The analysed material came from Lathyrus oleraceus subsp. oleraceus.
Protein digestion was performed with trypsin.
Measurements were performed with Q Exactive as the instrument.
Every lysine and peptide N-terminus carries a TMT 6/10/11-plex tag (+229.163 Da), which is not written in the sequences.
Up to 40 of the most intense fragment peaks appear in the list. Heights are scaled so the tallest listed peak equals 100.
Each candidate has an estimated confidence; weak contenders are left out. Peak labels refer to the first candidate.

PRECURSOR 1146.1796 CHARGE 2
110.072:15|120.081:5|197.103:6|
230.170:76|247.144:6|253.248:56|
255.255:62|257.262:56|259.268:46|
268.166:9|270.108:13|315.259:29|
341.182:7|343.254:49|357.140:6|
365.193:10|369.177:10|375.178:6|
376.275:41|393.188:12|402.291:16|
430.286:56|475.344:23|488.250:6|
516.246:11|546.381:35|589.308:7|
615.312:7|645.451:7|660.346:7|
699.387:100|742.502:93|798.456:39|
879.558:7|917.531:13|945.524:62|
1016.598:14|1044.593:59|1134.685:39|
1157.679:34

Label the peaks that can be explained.
376.275 y1, 475.344 y2, 546.381 y3, 645.451 y4, 742.502 y5, 879.558 y6, 1134.685 y9, 343.254 b1, 430.286 b2, 699.387 b5, 798.456 b6, 945.524 b7, 1044.593 b8, 1157.679 b9, 315.259 a1, 402.291 a2, 917.531 a7, 1016.598 a8, 247.144 internal-VF, 268.166 internal-PVA, 270.108 internal-PGD, 357.140 internal-SPGD, 369.177 internal-PGDV, 393.188 internal-PASH, 516.246 internal-PGDVF, 589.308 internal-PASHPV, 615.312 internal-PGDVFV, 110.072 imm(H), 120.081 imm(F), 230.170 whole tag

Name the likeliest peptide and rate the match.
LSPGDVFVIPASHPVAVK
Assignment confidence: secure, 99%
Other candidates: none

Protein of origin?
Cupin type-1 domain-containing protein (KIW84_056028, A0A9D4X1R0, Pisum sativum), residues 359 to 376.

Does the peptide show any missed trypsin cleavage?
None were missed.

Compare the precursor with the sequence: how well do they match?
m/z calculated: 1146.1800. Resulting error: -0.4 ppm.